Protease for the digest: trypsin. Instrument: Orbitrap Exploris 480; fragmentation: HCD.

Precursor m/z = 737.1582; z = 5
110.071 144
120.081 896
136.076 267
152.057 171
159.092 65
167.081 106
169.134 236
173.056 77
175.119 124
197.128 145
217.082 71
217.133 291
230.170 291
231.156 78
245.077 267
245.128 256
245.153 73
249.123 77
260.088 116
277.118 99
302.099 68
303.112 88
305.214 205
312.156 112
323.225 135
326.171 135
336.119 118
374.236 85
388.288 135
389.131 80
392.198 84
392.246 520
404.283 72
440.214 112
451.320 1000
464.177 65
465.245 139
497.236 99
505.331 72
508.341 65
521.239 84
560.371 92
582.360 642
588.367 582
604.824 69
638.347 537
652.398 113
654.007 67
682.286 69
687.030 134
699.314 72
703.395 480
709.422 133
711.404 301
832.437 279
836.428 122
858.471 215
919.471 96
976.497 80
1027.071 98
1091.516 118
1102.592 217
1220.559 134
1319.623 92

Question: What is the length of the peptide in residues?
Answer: Residues: 28.

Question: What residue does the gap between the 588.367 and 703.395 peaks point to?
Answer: Taking the difference yields 115.028, in agreement with aspartate (D), residue mass 115.027.

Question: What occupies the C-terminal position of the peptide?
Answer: Lysine, K.

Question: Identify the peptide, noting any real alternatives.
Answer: (tmtpro)-SPVDESGDEVQYGDVPVENGMAPFFEMK(tmtpro)
Conf.: 0.99
Competing matches: none found

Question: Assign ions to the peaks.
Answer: [(120.081, "F immonium"), (136.076, "Y immonium"), (169.134, "int. PV-CO"), (173.056, "int. GD"), (197.128, "int. PV"), (217.082, "int. ES"), (217.133, "int. PF-CO"), (245.077, "int. DE"), (245.128, "int. PF"), (249.123, "int. FE-CO"), (260.088, "int. SGD"), (277.118, "int. FE"), (302.099, "int. GDE"), (303.112, "int. NGM"), (305.214, "intact tag"), (312.156, "int. PVD"), (326.171, "int. PVE"), (336.119, "int. YGD"), (389.131, "int. DESG"), (392.198, "int. PFF"), (392.246, "b1"), (440.214, "int. PVEN"), (451.320, "y1"), (464.177, "int. QYGD"), (497.236, "int. PVENG"), (521.239, "int. PFFE"), (560.371, "a3"), (582.360, "y2"), (588.367, "b3"), (703.395, "b4"), (711.404, "y3"), (832.437, "b5"), (858.471, "y4"), (919.471, "b6"), (976.497, "b7"), (1091.516, "b8"), (1102.592, "y6"), (1220.559, "b9"), (1319.623, "b10")]

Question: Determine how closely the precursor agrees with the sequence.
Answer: Theoretical m/z 737.1575; mass error +0.9 ppm.

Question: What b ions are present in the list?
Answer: b1, b3, b4, b5, b6, b7, b8, b9 and b10.

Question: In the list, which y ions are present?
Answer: y1, y2, y3, y4 and y6.